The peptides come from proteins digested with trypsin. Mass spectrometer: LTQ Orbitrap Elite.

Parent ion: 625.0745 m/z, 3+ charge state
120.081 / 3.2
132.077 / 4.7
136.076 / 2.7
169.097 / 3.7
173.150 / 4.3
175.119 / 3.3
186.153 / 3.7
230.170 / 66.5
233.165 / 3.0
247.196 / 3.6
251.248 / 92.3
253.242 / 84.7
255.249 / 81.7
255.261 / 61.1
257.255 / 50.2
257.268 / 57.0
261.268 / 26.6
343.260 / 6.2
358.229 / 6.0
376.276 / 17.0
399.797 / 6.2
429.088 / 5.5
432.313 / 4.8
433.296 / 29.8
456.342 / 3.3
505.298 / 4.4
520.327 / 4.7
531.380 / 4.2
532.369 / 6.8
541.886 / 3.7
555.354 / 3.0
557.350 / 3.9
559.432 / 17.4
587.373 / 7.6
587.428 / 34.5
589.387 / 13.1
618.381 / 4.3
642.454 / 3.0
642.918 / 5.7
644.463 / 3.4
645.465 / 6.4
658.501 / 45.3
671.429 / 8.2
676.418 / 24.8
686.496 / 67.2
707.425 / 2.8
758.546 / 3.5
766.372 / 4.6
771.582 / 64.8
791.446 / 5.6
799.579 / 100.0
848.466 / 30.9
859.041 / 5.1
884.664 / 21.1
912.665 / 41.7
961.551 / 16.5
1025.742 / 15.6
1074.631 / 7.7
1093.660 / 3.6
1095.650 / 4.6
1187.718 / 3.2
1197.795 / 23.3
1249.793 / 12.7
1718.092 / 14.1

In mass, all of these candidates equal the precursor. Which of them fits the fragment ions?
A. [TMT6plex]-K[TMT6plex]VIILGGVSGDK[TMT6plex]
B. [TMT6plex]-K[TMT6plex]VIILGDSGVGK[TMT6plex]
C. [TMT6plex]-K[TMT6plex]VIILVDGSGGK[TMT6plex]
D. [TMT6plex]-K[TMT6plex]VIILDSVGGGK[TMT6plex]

B

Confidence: very strong
Annotation: {"intact tag": 230.170, "y1": 376.276, "y2": 433.296, "y3": 532.369, "b6++": 541.886, "a1": 559.432, "b1": 587.428, "y4": 589.387, "b8++": 642.918, "a2": 658.501, "b9++": 671.429, "y5": 676.418, "b2": 686.496, "a3": 771.582, "y6": 791.446, "b3": 799.579, "y7": 848.466, "a4": 884.664, "b4": 912.665, "y8": 961.551, "b5": 1025.742, "y9": 1074.631, "y10": 1187.718, "b7": 1197.795}